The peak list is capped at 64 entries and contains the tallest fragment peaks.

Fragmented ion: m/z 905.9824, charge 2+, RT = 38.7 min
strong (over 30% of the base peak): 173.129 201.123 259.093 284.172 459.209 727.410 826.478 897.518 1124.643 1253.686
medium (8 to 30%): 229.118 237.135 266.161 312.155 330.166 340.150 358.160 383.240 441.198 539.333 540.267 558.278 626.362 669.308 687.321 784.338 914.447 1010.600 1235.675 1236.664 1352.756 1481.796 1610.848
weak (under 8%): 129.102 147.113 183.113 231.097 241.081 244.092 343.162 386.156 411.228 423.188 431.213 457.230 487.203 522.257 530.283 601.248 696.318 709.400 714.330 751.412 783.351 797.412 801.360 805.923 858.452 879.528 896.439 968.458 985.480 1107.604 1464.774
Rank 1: TVEEVENIAVTSGVVHK (almost certain, 99%)
Modifications: none | Molecular formula: C78H131N21O28 | Monoisotopic mass: 1809.9472 Da | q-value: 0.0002 | Taxon: Bos taurus | Observed mass: 1809.950 Da
Identified fragments: 147.113 [y1], 284.172 [y2], 383.240 [y3], 539.333 [y5], 626.362 [y6], 727.410 [y7], 826.478 [y8], 897.518 [y9], 1010.600 [y10], 1124.643 [y11], 1253.686 [y12], 1352.756 [y13], 1481.796 [y14], 1610.848 [y15], 805.923 [y15 2+], 201.123 [b2], 330.166 [b3], 459.209 [b4], 558.278 [b5], 687.321 [b6], 801.360 [b7], 914.447 [b8], 985.480 [b9], 129.102 [y1-H2O], 266.161 [y2-H2O], 709.400 [y7-H2O], 1235.675 [y12-H2O], 1236.664 [y12-NH3], 1464.774 [y14-NH3], 797.412 [y15-NH3 2+], 183.113 [b2-H2O], 312.155 [b3-H2O], 441.198 [b4-H2O], 540.267 [b5-H2O], 669.308 [b6-H2O], 783.351 [b7-H2O], 784.338 [b7-NH3], 896.439 [b8-H2O], 968.458 [b9-NH3], 173.129 [a2], 431.213 [a4], 530.283 [a5], 229.118 [internal VE], 231.097 [internal EE-CO], 237.135 [internal VH], 241.081 [internal EE-H2O], 244.092 [internal EN], 259.093 [internal EE], 340.150 [internal VEE-H2O], 343.162 [internal VEN], 358.160 [internal VEE], 457.230 [internal VEEV], 487.203 [internal EEVE]

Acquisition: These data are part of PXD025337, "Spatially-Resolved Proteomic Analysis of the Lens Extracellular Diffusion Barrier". Biological source: Bos taurus. The digestion used trypsin. Precursors were fragmented using HCD; instrument: Q Exactive Plus.